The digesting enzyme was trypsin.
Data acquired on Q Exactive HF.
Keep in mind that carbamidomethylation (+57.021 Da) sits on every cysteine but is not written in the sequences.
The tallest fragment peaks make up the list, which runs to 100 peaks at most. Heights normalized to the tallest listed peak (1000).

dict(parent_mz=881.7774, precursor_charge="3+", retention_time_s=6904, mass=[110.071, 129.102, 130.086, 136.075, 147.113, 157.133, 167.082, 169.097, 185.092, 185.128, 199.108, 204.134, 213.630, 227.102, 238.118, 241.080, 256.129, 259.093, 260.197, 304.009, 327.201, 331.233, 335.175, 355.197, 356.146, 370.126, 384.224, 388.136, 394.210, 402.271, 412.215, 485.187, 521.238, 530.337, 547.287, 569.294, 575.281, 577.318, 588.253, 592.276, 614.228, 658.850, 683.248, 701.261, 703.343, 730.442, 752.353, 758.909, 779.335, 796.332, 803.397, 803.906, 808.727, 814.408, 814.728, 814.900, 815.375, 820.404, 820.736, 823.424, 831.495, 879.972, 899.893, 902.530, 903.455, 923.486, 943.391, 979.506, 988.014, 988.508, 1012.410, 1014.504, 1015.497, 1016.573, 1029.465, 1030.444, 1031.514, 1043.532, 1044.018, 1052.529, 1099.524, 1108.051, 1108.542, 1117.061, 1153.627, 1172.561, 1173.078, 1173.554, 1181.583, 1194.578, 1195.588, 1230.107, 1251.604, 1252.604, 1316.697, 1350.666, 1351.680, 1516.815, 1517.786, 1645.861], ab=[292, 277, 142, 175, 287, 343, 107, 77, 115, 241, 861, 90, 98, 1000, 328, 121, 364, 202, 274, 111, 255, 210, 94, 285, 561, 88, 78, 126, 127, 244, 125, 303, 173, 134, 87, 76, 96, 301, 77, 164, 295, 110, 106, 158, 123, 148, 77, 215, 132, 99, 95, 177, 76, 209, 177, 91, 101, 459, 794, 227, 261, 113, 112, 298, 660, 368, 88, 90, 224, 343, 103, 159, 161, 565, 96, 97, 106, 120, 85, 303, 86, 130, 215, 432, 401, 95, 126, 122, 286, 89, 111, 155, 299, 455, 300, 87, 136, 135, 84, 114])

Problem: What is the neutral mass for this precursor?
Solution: In daltons, 2642.310, from (m/z − 1.00728) × 3.

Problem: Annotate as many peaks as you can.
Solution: 820.736 y22^3+ isotope; 1016.573 y10; 356.146 int(PEE); 820.404 y22^3+; 1117.061 y20^2+; 1153.627 y11; 923.486 y17^2+; 157.133 a2; 988.508 y18^2+ isotope; 485.187 int(PEEE); 1052.529 y19^2+; 577.318 y11^2+; 1316.697 y12; 902.530 y9; 614.228 int(PEEEE); 110.071 imm H; 147.113 y1; 1181.583 y21^2+; 129.102 y1-H2O; 260.197 y2; 831.495 y8; 402.271 y4; 185.128 b2; 823.424 y15^2+; 988.014 y18^2+; 1108.542 y20-NH3^2+; 758.909 y14^2+; 331.233 y3; 136.075 imm Y; 701.261 int(PEEEES); 1230.107 y22^2+; 730.442 y7; 130.086 y1-NH3; 1516.815 y14; 530.337 y5; 1108.051 y20-H2O^2+; 388.136 int(EEE); 1043.532 y19-H2O^2+; 1645.861 y15; 879.972 y16^2+; 658.850 y12^2+; 1172.561 y21-H2O^2+; 979.506 y18-NH3^2+; 370.126 int(EEE-H2O); 1044.018 y19-NH3^2+; 384.224 int(LQAA)

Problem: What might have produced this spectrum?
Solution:
- IAPEEEESIESLYHNATSLQAALK (0.99)